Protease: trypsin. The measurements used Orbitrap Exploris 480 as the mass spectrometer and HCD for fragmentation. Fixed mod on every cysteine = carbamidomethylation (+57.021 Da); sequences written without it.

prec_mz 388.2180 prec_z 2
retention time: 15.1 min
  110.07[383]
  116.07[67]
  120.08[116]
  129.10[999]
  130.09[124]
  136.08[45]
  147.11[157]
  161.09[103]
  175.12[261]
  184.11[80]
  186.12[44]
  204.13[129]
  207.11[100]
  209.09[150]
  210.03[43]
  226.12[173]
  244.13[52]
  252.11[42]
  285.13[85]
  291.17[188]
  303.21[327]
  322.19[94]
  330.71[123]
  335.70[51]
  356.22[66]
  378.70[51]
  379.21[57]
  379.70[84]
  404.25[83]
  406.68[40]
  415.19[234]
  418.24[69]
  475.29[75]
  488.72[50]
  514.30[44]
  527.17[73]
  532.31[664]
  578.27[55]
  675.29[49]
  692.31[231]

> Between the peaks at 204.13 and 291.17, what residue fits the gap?
The separation is 87.04, consistent with serine (S) at residue mass 87.03.

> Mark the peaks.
{"y1": 147.11, "y2": 204.13, "y3": 291.17, "y4": 404.25, "y5": 475.29, "y6": 532.31, "y7++": 330.71, "b2": 244.13, "y1-H2O": 129.10, "y1-NH3": 130.09, "y2-H2O": 186.12, "y6-H2O": 514.30, "y7-NH3++": 322.19, "b2-H2O": 226.12, "precursor-H2O++": 379.21, "precursor-NH3++": 379.70}

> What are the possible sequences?
DKGALSGK, almost certain, 99%